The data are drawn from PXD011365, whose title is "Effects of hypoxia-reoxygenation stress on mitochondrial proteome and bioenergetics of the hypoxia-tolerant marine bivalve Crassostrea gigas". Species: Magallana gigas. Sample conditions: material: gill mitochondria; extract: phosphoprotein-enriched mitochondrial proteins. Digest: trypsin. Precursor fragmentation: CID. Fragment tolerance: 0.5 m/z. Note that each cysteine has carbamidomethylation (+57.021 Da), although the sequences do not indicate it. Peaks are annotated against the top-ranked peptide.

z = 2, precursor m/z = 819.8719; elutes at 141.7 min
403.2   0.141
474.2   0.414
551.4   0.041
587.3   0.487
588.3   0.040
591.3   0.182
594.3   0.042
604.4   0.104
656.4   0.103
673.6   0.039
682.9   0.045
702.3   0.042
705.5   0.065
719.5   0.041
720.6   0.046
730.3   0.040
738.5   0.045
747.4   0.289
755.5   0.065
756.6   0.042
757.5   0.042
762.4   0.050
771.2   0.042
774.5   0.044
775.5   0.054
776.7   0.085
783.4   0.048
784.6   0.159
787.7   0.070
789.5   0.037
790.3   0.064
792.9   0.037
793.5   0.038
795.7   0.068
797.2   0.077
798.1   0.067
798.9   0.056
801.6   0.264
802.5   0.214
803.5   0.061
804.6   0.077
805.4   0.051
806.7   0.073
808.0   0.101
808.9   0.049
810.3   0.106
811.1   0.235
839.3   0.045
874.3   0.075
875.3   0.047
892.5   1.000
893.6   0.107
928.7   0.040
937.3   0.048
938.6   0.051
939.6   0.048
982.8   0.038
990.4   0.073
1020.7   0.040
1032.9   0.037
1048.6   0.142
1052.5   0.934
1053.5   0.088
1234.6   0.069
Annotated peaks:
591.3  y4
738.5  y5 +F
892.5  y7 +PG
1052.5  y8 +C
682.9  y11²⁺ +QAL
403.2  b3 +[Gln->pyro-Glu]-QYQ
474.2  b4 +A
587.3  b5 +L
747.4  b6 +C
1048.6  b9 +PGF
1234.6  b10 +W
730.3  b6-NH3
811.1  precursor-H2O²⁺
588.3  b5 isotope
893.6  y7 isotope
1053.5  y8 isotope
Assignment: [Gln->pyro-Glu]-QYQALCPGFWTER
Conf.: very high, 99%
Theoretical neutral mass: 1637.7297 Da; Mass error: -0.3 ppm; Share of listed intensity explained: 57%; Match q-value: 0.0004; Neutral mass: 1637.729 Da; Residues the ladder does not order: Q1-Y2, P7-G8, T11-R13